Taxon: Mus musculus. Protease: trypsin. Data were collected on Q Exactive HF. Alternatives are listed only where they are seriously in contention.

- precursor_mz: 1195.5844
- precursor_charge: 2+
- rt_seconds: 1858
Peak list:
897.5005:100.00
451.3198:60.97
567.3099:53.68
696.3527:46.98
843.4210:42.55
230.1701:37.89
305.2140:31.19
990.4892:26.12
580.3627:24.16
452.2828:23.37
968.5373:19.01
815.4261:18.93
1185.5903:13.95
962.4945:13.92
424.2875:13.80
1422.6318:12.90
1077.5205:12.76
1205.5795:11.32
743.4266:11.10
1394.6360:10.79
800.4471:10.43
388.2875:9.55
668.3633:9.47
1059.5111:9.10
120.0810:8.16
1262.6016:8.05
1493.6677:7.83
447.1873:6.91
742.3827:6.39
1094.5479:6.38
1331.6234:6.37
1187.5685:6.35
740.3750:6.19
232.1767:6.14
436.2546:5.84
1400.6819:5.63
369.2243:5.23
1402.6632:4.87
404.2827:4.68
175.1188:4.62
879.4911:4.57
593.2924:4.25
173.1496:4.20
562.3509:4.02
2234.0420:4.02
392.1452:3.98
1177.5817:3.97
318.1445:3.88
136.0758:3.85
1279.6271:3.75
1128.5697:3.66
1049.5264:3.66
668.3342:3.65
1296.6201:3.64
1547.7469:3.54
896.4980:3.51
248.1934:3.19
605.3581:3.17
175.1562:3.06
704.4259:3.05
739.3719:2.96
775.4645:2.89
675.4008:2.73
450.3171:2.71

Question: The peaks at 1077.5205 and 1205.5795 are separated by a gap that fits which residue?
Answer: With a residue mass of 128.0586, glutamine (Q) matches the gap of 128.0590.

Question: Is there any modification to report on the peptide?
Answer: Reportable modification: yes; a TMTpro tag on the N-terminus, carbamidomethylation on C9 and a TMTpro tag on K15.

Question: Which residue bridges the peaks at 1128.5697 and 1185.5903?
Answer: Gap: 57.0206 | Match: glycine (G) | Residue mass: 57.0215

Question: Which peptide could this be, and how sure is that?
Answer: (tmtpro)-FDEFFSQGC(cam)APGYEK(tmtpro)
Estimated confidence: 99%
Alternative assignments: none close

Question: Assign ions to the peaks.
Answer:
  451.3198 y1
  580.3627 y2
  743.4266 y3
  800.4471 y4
  897.5005 y5
  968.5373 y6
  1128.5697 y7
  1185.5903 y8
  593.2924 y8 2+
  1400.6819 y10
  1547.7469 y11
  452.2828 b1
  567.3099 b2
  696.3527 b3
  843.4210 b4
  990.4892 b5
  1077.5205 b6
  1205.5795 b7
  1262.6016 b8
  1422.6318 b9
  1493.6677 b10
  562.3509 y2-H2O
  879.4911 y5-H2O
  1296.6201 y9-NH3
  1059.5111 b6-H2O
  1187.5685 b7-H2O
  424.2875 a1
  668.3633 a3
  815.4261 a4
  962.4945 a5
  1049.5264 a6
  1177.5817 a7
  1394.6360 a9
  318.1445 int. PGY
  392.1452 int. DEF
  447.1873 int. PGYE
  120.0810 Imm-F
  136.0758 Imm-Y
  305.2140 cleaved tag